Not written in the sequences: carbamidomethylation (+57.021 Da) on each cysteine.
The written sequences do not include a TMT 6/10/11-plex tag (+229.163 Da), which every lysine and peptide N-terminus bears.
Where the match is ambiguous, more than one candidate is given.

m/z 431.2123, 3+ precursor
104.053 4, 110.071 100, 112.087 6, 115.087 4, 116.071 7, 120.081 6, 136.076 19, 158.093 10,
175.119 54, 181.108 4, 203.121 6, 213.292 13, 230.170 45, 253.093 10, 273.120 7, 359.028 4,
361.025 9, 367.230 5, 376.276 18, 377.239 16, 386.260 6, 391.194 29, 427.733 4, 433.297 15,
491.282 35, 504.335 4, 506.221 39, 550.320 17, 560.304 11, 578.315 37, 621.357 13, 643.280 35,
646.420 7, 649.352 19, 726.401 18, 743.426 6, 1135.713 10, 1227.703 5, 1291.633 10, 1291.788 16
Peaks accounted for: {"110.071": "imm(H)", "112.087": "imm(R-NH3)", "120.081": "imm(F)", "158.093": "y1-NH3", "175.119": "y1", "230.170": "intact tag", "253.093": "internal-HD", "273.120": "y2-NH3", "377.239": "b1", "391.194": "y3", "491.282": "b2", "506.221": "y4", "550.320": "a3", "560.304": "b3-H2O", "578.315": "b3", "621.357": "a4", "643.280": "y5", "649.352": "b4"}
Peptide call: FNSAHDTDR, 0.99
PTMs: only the fixed ones | Calculated monoisotopic mass: 1290.6156 Da | Mass error: -0.4 ppm | Intensity explained: 72% | Bond coverage: 7 of 8 | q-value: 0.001 | Protein match: Protein-glutamine gamma-glutamyltransferase E (TGM3, Q08188) | Protein's organism: Homo sapiens | Termini: one end was not made by the enzyme

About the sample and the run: This sample is of Homo sapiens origin. Proteolysis: trypsin. The experiment used Q Exactive HF-X as its mass spectrometer. Fragments with a clear isotope pattern were recalculated as singly charged ions.